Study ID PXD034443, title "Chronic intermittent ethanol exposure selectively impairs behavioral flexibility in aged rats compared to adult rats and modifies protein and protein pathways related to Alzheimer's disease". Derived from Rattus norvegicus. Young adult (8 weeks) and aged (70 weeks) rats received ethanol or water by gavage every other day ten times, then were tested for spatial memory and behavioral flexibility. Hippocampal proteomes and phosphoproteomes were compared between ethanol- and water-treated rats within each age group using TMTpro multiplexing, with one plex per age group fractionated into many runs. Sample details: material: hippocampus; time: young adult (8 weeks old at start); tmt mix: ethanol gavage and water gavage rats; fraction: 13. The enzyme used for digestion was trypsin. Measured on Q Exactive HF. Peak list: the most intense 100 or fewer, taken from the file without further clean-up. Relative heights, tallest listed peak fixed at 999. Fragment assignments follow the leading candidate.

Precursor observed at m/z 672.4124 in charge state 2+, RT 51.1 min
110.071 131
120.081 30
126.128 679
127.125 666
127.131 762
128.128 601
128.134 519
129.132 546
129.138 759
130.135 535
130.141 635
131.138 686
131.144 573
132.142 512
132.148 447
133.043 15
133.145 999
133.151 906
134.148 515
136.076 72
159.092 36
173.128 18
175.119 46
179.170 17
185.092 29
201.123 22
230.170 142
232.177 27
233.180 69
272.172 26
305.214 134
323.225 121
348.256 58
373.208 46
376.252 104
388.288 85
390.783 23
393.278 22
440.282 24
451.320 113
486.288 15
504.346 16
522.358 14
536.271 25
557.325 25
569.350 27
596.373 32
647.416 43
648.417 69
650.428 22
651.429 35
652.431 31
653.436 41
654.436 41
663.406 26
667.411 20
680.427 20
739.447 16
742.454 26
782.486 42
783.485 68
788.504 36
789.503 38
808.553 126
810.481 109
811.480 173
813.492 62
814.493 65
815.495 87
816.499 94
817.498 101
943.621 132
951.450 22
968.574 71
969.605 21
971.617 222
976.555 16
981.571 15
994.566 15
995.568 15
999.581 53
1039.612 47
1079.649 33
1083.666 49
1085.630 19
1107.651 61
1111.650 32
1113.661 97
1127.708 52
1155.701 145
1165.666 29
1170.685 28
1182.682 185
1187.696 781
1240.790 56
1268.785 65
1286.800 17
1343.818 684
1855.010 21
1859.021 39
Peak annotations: y4 = 373.21 | y5 +Y = 536.27 | y6 +K(tmtpro) = 968.57 | b1 +(tmtpro)-A = 376.25 | b2 +K(tmtpro) = 808.55 | b3 +Y = 971.62 | b5 +PS = 1155.70 | b6 +L = 1268.79 | b5-H2O^2+ = 569.35 | a1 = 348.26 | a3 = 943.62 | a5 = 1127.71 | a6 = 1240.79 | p-H2O^2+ = 663.41 | p = 1343.82 | imm Y = 136.08 | tag ion = 305.21 | tag reporter = 126.13 | tag reporter = 127.13 | tag reporter = 127.13 | tag reporter = 128.13 | tag reporter = 128.13 | tag reporter = 129.13 | tag reporter = 129.14 | tag reporter = 130.14 | tag reporter = 130.14 | tag reporter = 131.14 | tag reporter = 131.14 | tag reporter = 132.14 | tag reporter = 132.15 | tag reporter = 133.15 | tag reporter = 133.15 | tag reporter = 134.15
Ranking:
* (tmtpro)-AK(tmtpro)YPSLG, 0.98
Formula: C50[13C]14H104N10[15N]4O16
Monoisotopic mass: 1342.8106 Da
Mass error: -0.2 ppm
Protein match: Alpha-endosulfine (Ensa, P60841)
Position in protein: 39-45
Termini: one end was not made by the enzyme
Order not shown by the fragments: P4-S5